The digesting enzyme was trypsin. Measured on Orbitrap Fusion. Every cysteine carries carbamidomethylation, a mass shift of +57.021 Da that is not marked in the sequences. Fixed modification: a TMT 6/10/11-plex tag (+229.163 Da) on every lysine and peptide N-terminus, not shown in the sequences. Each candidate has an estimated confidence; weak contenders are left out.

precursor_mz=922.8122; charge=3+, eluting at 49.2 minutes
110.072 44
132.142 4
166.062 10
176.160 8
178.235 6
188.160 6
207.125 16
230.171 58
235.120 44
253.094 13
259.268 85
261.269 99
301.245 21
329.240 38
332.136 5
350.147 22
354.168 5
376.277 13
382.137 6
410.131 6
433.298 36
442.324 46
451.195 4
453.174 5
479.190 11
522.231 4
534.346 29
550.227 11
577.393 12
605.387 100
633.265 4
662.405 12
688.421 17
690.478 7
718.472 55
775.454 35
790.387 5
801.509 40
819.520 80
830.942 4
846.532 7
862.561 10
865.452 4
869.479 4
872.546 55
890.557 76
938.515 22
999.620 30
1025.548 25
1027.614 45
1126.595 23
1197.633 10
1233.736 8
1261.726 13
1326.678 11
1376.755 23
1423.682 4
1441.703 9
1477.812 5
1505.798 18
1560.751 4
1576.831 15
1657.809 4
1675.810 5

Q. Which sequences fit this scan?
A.
  VLYITAHPHDEATSYSM(ox)ATGK 99%

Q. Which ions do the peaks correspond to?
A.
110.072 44 H immonium
132.142 4 unknown
166.062 10 unknown
176.160 8 unknown
178.235 6 unknown
188.160 6 unknown
207.125 16 internal HP-CO
230.171 58 whole tag
235.120 44 internal HP
253.094 13 internal HD
259.268 85 unknown
261.269 99 unknown
301.245 21 a1
329.240 38 b1
332.136 5 unknown
350.147 22 internal PHD
354.168 5 unknown
376.277 13 y1
382.137 6 internal HDE
410.131 6 unknown
433.298 36 y2
442.324 46 b2
451.195 4 unknown
453.174 5 internal HDEA
479.190 11 internal PHDE
522.231 4 unknown
534.346 29 y3
550.227 11 internal PHDEA
577.393 12 a3
605.387 100 b3
633.265 4 unknown
662.405 12 unknown
688.421 17 y5-CH4SO
690.478 7 a4
718.472 55 b4
775.454 35 y6-CH4SO
790.387 5 unknown
801.509 40 b5-H2O
819.520 80 b5
830.942 4 unknown
846.532 7 unknown
862.561 10 a6
865.452 4 unknown
869.479 4 unknown
872.546 55 b6-H2O
890.557 76 b6
938.515 22 y7-CH4SO
999.620 30 a7
1025.548 25 y8-CH4SO
1027.614 45 b7
1126.595 23 y9-CH4SO
1197.633 10 y10-CH4SO
1233.736 8 a9
1261.726 13 b9
1326.678 11 y11-CH4SO
1376.755 23 b10
1423.682 4 unknown
1441.703 9 y12-CH4SO
1477.812 5 a11
1505.798 18 b11
1560.751 4 unknown
1576.831 15 b12
1657.809 4 unknown
1675.810 5 y14-CH4SO